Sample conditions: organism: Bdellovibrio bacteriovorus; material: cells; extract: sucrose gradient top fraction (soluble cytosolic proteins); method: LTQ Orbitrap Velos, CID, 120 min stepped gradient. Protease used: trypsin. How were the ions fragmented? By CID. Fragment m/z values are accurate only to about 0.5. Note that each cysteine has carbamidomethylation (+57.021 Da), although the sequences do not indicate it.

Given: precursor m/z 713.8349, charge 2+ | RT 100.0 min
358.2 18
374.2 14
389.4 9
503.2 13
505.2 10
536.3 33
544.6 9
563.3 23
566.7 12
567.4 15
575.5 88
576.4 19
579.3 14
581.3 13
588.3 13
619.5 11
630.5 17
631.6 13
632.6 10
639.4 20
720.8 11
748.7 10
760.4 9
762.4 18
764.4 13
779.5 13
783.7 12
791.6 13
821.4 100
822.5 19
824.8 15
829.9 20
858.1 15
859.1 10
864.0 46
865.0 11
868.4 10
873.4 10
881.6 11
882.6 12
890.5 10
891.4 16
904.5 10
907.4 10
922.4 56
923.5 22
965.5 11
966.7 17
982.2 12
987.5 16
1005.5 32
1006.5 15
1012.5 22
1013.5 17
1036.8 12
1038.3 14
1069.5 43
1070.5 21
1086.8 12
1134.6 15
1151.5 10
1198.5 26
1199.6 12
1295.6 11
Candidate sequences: {"MPEM[Oxidation]TGVEFLEK": "confident"}
Modifications: oxidation on M4
Elemental formula: C62H99N13O21S2
Precursor mass error: +2.3 ppm
Cleavages seen: 10 of 11
Observed mass: 1425.655 Da
Order not shown by the fragments: E11-K12
Labelled peaks:
mz,ion
358.2,b3
389.4,y3
505.2,b4
536.3,y4
588.3,b5-H2O
762.4,b7
764.4,y6
821.4,y7
822.5,y7 iso1
873.4,b8-H2O
891.4,b8
922.4,y8
923.5,y8 iso1
1038.3,b9
1069.5,y9
1070.5,y9 iso1
1151.5,b10
1198.5,y10
1199.6,y10 iso1
1295.6,y11